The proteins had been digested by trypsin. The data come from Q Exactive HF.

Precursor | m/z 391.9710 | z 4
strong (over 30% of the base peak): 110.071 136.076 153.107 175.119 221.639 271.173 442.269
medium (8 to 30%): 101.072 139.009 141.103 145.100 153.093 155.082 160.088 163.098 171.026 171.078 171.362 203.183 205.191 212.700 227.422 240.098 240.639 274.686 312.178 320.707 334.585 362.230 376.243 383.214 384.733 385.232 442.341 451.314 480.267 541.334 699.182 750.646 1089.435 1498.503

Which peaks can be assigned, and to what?
175.119 y1 +R
312.178 y2 +H
383.214 y3 +A
480.267 y4 +P
240.639 y4 2+
442.269 b1 +[+304.2054]-H
221.639 b1 2+
541.334 b2 +V
271.173 b2 2+
320.707 b3 2+ +V
384.733 b4 2+ +Q
155.082 internal PG
101.072 imm(Q)
110.071 imm(H)
136.076 imm(Y)

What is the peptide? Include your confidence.
[+304.2054]-HVVQPGYPAHR
Estimated probability: 99%
Also possible: nothing close

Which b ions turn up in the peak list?
b1, b2, b3 and b4.